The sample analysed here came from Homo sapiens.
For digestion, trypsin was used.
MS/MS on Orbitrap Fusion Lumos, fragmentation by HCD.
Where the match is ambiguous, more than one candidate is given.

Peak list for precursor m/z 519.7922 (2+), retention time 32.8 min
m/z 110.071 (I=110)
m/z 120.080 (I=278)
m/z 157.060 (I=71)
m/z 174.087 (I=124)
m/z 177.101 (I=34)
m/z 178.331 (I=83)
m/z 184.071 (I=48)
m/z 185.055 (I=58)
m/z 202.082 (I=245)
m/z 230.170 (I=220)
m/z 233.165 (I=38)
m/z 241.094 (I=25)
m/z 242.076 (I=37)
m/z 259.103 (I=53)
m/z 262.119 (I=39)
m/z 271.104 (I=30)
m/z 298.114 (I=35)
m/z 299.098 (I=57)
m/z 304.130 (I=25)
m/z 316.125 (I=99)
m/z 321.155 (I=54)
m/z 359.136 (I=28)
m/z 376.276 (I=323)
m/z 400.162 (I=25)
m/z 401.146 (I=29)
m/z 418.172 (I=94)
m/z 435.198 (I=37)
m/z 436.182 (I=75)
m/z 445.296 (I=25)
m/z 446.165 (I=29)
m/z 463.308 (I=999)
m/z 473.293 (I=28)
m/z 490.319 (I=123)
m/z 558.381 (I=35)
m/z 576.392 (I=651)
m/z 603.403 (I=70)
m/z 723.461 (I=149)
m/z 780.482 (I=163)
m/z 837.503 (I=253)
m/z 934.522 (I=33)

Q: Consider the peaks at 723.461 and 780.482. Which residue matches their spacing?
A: The spacing of 57.021 matches glycine (G), whose residue mass is 57.021.

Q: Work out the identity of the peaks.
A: 376.276 (y1 +K(tmt)), 463.308 (y2 +S), 576.392 (y3 +L), 723.461 (y4 +F), 780.482 (y5 +G), 837.503 (y6 +G), 202.082 (b2 +NS), 259.103 (b3 +G), 316.125 (b4 +G), 445.296 (y2-H2O), 558.381 (y3-H2O), 184.071 (b2-H2O), 185.055 (b2-NH3), 241.094 (b3-H2O), 242.076 (b3-NH3), 298.114 (b4-H2O), 299.098 (b4-NH3), 446.165 (b5-NH3), 174.087 (a2), 262.119 (internal-GGF), 120.080 (immonium F), 230.170 (tag ion)

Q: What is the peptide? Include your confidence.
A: NSGGFLSK(tmt), firm, 99%

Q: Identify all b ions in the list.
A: b2, b3 and b4.